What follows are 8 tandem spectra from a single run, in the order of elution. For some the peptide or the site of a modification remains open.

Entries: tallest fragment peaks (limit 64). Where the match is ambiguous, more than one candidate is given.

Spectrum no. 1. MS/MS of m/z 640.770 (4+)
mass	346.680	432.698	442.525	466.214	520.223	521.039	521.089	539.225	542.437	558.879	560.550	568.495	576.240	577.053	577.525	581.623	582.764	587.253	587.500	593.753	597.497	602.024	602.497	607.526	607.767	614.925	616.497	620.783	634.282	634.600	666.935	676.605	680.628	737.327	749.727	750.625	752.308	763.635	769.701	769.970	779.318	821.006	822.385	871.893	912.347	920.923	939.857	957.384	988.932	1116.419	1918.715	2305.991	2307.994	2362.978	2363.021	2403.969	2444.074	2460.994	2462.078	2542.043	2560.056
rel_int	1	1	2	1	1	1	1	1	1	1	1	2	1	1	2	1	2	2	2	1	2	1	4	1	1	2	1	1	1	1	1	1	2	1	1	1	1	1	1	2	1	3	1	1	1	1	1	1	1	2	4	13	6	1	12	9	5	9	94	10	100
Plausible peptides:
1. VGPGNHGTEGS[+79.9663]GGERHSDTDSDRR	30%
2. VGPGNHGTEGSGGERHS[+79.9663]DTDSDRR	30%
3. VGPGNHGT[+79.9663]EGSGGERHSDTDSDRR	20%
4. VGPGNHGTEGSGGERHSDTDS[+79.9663]DRR	10%
These differ only in where the modification sits.
From protein: Translocation protein SEC62 (SEC62, Q99442)
Fragment ions under the best match: parent (2560.056); y22-H3PO4 (2305.991); y23-H3PO4 (2363.021); y22 (2403.969); y23 (2460.994); y23+++ (821.006); y16-H3PO4++ (871.893); y20+++ (750.625); y16-NH3++ (912.347); y18+++ (666.935); b20+++ (676.605); y7++ (432.698)

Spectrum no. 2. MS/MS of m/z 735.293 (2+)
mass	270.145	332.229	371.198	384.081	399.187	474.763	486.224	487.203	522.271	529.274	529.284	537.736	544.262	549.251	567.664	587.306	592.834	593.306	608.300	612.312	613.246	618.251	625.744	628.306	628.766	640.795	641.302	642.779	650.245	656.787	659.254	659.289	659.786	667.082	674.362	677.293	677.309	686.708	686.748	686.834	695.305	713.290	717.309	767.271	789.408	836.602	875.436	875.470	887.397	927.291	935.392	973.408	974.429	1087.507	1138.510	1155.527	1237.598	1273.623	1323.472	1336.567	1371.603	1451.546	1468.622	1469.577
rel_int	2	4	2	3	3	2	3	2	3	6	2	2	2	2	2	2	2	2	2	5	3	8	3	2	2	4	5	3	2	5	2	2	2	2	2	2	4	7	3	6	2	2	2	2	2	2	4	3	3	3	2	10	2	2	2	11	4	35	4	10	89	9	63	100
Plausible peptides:
1. SES[+79.9663]LSNC[+57.0215]S[+79.9663]IGKK	50%
2. S[+79.9663]ESLSNC[+57.0215]S[+79.9663]IGKK	35%
These differ only in where the modification sits.
From protein: Ankyrin repeat and SAM domain-containing protein 1A (ANKS1A, Q92625)
Fragment ions under the best match: parent (1469.577); y10-H3PO4 (1155.527); y8 (973.408); y10-H2O++ (618.251); y5 (612.312); y8-H3PO4 (875.436); y3 (332.229); b11 (1323.472); b5-H3PO4 (486.224); b11-H3PO4++ (613.246); b3 (384.081); b4-H3PO4 (399.187); y11-H3PO4++ (642.779); b8-H3PO4 (927.291); y6-H3PO4 (674.362)

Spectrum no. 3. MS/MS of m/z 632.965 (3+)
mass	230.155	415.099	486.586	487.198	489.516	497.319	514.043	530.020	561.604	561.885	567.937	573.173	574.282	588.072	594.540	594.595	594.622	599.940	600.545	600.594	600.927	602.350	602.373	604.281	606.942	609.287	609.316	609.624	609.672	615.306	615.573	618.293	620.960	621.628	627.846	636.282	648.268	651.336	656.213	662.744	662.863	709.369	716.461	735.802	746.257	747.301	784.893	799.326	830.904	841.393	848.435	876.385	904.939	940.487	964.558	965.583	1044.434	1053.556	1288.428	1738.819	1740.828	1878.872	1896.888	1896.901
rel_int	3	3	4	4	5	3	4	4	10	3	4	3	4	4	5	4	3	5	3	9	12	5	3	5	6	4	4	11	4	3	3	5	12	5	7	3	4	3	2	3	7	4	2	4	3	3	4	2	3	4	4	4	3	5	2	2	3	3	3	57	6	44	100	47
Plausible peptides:
1. ASGNY[+79.9663]ATVISHNPETKK	90%
Modified residues: phosphorylation on Y5 | Formula: C78H126N23O30P | Explained intensity: 38% | Bond coverage: 8 of 16 | From protein: Large ribosomal subunit protein uL2 (RPL8, P62917)
Fragment ions: parent (1896.888); y15 (1738.819); y12++ (662.863); y5 (602.350); y8 (940.487); y14++ (841.393); b12++ (648.268); y16+++ (609.287); b5 (573.173); y9 (1053.556); b10 (1044.434)

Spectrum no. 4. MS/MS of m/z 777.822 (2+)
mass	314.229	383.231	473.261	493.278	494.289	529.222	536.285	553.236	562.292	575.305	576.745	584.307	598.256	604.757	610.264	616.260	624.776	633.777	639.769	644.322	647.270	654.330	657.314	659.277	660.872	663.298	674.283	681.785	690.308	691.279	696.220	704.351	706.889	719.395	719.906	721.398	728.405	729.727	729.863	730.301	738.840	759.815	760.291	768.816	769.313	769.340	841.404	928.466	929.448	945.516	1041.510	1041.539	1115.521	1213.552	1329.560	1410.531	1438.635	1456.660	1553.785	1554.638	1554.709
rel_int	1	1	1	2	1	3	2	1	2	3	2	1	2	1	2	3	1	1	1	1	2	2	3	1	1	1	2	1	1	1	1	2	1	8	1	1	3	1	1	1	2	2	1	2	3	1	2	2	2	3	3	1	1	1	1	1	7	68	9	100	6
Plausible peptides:
1. S[+79.9663]SDGSLSHEEDLAK	35%
2. SSDGS[+79.9663]LSHEEDLAK	30%
3. SS[+79.9663]DGSLSHEEDLAK	20%
These differ only in where the modification sits.
From protein: Liprin-alpha-1 (PPFIA1, Q13136)
Fragment ions under the best match: parent (1554.638); y5 (575.305); b6-H3PO4 (529.222); parent-NH3++ (769.313); y9 (1041.510); b7-H3PO4 (616.260); parent-H2O++ (768.816); y6 (704.351); y7 (841.404); b7-H2O (696.220)

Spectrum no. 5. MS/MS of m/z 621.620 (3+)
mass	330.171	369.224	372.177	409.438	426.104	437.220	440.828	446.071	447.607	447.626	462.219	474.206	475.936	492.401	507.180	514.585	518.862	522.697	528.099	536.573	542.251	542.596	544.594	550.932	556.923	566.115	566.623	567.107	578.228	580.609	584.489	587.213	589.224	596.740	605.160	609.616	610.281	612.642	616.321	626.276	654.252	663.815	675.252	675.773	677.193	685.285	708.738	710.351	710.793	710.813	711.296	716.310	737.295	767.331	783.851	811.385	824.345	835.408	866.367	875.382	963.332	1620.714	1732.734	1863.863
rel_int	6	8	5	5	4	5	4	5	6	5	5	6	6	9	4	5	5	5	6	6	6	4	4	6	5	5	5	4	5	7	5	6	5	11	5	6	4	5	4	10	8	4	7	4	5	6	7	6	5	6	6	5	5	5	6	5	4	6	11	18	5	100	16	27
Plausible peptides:
1. IESLIDRDY[+79.9663]MERDK	90%
Modified residues: phosphorylation on Y9 | Formula: C75H124N21O30PS | Explained intensity: 37% | Bond coverage: 6 of 13
Fragment ions: y12 (1620.714); y13++ (875.382); y13-NH3 (1732.734); y13-H2O++ (866.367); y8++ (596.740); y9++ (654.252); b3 (330.171); y10++ iso1 (711.296); y10++ (710.793); y11++ (767.331)

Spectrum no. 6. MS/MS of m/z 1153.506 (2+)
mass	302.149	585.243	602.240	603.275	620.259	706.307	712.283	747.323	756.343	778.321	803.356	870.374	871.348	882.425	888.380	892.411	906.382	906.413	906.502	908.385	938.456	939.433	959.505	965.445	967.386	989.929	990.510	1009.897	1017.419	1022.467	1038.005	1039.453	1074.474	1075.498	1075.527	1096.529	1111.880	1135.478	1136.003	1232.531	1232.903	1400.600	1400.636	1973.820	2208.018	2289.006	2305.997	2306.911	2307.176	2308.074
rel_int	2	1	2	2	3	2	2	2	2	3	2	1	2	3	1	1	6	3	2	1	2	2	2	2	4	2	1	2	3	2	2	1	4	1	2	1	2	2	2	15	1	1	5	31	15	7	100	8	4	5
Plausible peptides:
1. EAASSSSGTQPAPPAPASPWDS[+79.9663]K	70%
2. EAASSSSGTQPAPPAPAS[+79.9663]PWDSK	20%
These differ only in where the modification sits.
From protein: Splicing factor, arginine/serine-rich 19 (SCAF1, Q9H7N4)
Fragment ions under the best match: parent (2305.997); y11 (1232.531); b10 (906.382); y13 (1400.636); b12 (1074.474); y8 (967.386); b9 (778.321); b7 (620.259); y14-NH3++ (756.343); y5 (712.283); y10 (1135.478); b7-H2O (602.240); b10-H2O (888.380)

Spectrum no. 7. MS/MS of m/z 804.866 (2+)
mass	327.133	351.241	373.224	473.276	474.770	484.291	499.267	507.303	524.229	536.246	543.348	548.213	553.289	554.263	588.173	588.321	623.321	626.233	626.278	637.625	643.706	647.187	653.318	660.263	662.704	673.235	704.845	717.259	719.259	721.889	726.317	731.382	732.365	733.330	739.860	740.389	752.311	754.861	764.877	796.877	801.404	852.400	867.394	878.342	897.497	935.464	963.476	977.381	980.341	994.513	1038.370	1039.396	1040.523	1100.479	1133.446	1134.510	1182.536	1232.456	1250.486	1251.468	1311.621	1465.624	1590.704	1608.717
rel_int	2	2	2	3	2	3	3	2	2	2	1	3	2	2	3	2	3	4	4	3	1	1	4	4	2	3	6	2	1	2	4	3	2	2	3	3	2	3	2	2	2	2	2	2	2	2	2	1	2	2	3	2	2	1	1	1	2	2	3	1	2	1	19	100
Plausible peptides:
1. ERYSY[+79.9663]VC[+57.0215]PDLVK	85%
Modified residues: phosphorylation on Y5 and carbamidomethylation on C7 | Formula: C68H106N17O24PS | Explained intensity: 42% | Bond coverage: 3 of 11 | From protein: Actin-related protein 3 (ACTR3, P61158)
Fragment ions: parent (1608.717); y6 (731.382); b7 (1038.370); b4 (536.246); b9-H2O (1232.456); b6 (878.342)

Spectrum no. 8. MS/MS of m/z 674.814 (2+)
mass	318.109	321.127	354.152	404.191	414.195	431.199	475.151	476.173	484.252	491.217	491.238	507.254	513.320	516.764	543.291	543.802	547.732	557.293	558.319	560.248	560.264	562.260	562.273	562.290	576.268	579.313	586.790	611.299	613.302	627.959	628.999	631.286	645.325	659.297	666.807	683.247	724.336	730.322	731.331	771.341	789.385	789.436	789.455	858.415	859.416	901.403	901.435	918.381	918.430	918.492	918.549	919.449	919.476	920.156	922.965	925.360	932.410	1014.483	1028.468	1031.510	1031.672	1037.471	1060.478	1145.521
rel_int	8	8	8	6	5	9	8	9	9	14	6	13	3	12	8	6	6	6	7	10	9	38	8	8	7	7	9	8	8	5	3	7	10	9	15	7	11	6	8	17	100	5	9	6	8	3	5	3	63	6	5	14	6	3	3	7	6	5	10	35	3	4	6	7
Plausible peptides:
1. DAMLELNASNDR	99%
Modified residues: none | Formula: C53H89N17O22S | Explained intensity: 47% | Bond coverage: 6 of 11 | From protein: Replication factor C subunit 2 (RFC2, P35250)
Fragment ions: y7 (789.385); y8 (918.430); y5 (562.260); y9 (1031.510); y4 (491.217); y9-H2O++ (507.254); b5 (560.248); b4 (431.199); b3 (318.109); y10-NH3 (1145.521); b8 (858.415); y3 (404.191); y9-NH3 (1014.483); y8-NH3 (901.403)

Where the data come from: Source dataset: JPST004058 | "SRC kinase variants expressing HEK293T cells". Derived from Homo sapiens. Sample conditions: strain: HEK293T; material: cell lysate; extract: TiO2 phosphopeptide enrichment. Cleaved with trypsin.